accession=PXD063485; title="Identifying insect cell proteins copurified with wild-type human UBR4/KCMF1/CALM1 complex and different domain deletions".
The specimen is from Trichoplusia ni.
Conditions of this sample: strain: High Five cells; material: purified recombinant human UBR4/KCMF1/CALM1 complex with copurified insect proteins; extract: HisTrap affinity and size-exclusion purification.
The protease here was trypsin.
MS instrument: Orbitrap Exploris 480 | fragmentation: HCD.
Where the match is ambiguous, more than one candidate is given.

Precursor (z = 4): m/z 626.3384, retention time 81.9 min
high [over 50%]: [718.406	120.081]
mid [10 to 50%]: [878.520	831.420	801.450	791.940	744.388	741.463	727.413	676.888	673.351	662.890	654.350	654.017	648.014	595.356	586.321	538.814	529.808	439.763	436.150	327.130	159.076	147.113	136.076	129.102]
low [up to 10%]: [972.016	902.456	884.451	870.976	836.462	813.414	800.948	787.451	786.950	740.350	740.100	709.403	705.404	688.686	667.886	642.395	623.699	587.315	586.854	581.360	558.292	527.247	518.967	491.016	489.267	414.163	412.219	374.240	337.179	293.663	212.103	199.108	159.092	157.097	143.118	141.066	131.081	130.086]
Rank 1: SVRSIVVHPTLYTFASASPDNIK
Conf.: 99%
Close rivals: none found
Monoisotopic mass: 2501.3278 Da
Error: -1.3 ppm
Bond coverage: 16 of 22
Protein: Pleiotropic regulator 1 (LOC113505819, A0A7E5WWC6)
Residues: 314-336
Precursor neutral mass: 2501.324 Da
Peak assignments: b13-18^2+ (718.406) | immonium F (120.081) | y1-18 (129.102) | b8 (878.520) | b12^2+ (676.888) | y5 (586.321) | y6 (673.351) | y18^3+ isotope (654.350) | y8 (831.420) | b11^2+ (595.356) | immonium Y (136.076) | b13^2+ (727.413) | y7 (744.388) | b10^2+ (538.814) | b7 (741.463) | b14-18^2+ (791.940) | y18^3+ (654.017) | b10-18^2+ (529.808) | internal-AS (159.076) | b14^2+ isotope (801.450) | internal-PDN (327.130) | b8^2+ (439.763) | y1 (147.113) | internal-AS-28 (131.081) | y5^2+ (293.663) | b15^2+ (836.462) | b16-18^2+ (870.976) | y9 (902.456) | y1-17 (130.086) | b14^2+ (800.948) | y9-18 (884.451) | y3 (374.240) | y8-18 (813.414) | y6^2+ (337.179) | internal-PT (199.108) | internal-SPDN (414.163) | internal-AS-18 (141.066) | b6 (642.395) | y4 (489.267) | b12-18^2+ (667.886)